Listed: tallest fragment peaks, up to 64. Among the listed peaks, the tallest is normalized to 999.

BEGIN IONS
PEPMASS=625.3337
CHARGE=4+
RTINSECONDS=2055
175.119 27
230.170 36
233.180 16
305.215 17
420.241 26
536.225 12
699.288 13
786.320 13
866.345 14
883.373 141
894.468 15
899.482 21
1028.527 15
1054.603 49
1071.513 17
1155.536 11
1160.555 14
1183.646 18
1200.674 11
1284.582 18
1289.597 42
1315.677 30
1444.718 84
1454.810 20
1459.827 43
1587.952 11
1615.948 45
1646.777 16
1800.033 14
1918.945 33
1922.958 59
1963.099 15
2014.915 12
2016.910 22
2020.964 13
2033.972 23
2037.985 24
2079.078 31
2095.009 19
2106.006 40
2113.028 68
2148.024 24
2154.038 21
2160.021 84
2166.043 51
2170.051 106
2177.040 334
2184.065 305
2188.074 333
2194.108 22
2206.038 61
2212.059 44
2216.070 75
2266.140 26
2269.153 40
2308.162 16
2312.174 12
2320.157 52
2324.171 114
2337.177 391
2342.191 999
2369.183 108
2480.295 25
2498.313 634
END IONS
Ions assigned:
  175.119 y1
  305.215 tag ion
  420.241 b1
  536.225 y4
  699.288 y5
  786.320 y6
  866.345 y7-NH3
  883.373 y7
  1054.603 b4
  1183.646 b5
  1315.677 y8
  1444.718 y9
  1587.952 a6
  1615.948 b6
  1646.777 y11
  1800.033 b8
  1963.099 b9
  2079.078 y12
  2498.313 prec
ID: [+304.2071]-DK[+304.2071]SDEK[+304.2071]PSYC[+57.0215]NSR
Estimated confidence: 90%
Other candidates: n/a
Molecular formula: C87[13C]21H175N23[15N]6O35S
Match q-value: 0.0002
Species: Rattus norvegicus
Measured neutral mass: 2497.306 Da

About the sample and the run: Biological source: Rattus norvegicus. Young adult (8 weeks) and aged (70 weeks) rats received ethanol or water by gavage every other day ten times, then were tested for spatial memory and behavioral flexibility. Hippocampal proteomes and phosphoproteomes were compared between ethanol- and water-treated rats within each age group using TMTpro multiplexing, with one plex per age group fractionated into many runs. The sample was digested using trypsin. The instrument used was Q Exactive HF.